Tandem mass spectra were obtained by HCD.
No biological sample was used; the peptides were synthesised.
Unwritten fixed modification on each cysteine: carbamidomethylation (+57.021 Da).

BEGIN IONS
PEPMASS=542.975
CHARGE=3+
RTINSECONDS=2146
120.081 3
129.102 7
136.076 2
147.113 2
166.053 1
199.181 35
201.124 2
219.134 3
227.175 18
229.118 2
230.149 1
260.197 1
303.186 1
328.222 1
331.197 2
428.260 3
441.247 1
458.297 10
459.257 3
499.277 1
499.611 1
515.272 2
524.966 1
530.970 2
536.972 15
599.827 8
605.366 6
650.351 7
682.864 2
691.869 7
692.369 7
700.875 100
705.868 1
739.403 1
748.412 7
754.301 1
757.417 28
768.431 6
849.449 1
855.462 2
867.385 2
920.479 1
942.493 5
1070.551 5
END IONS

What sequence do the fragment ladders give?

The precursor has m/z 542.975 and charge 3+, which gives a neutral mass of 1625.903 Da.

y ladder (C-terminus first), start = water + proton (19.018):
y1 147.113: +128.095 = K
y2 260.197: +113.084 = L/I
y4 458.297: +198.100 = possibly P + T (order not shown)
y5 605.366: +147.069 = F
y6 768.431: +163.065 = Y
y7 855.462: +87.031 = S
y8 942.493: +87.031 = S
y9 1070.551: +128.058 = Q
Last y -> MH+ (whole peptide): 556.36 = residues not identified by this step

Beginning at a proton (1.007), read the b ions from the N-terminus:
b2 227.175: +226.168 = a mass that would fit L/I + L/I
b3 328.222: +101.047 = T

Between the cleavages of b 328.222 and y 1070.551, by the precursor mass: 229.14 = possibly K + T (order not shown)

Reading, N- to C-terminus: [226.168]T[229.14]QSSYF[198.100]LK (unresolved stretches are given as masses). I and L are not distinguished.

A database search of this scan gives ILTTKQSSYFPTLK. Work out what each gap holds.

- IL: calculated 226.168, observed 226.168
- TK: calculated 229.143, observed 229.14
- PT: calculated 198.100, observed 198.100
The peptide's calculated mass is 1625.903 Da.

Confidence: 0.99
Peak annotations:
120.081 imm(F)
129.102 y1-18
136.076 imm(Y)
147.113 y1
199.181 a2
227.175 b2
230.149 int TK
260.197 y2
303.186 y5^2
328.222 b3
331.197 int TTK
458.297 y4
459.257 int TTKQ
536.972 precursor-18^3
599.827 y10^2
605.366 y5
650.351 y11^2
691.869 y12-18^2
692.369 y12-18^2 M+1
700.875 y12^2
748.412 y13-18^2
757.417 y13^2
768.431 y6
855.462 y7
942.493 y8
1070.551 y9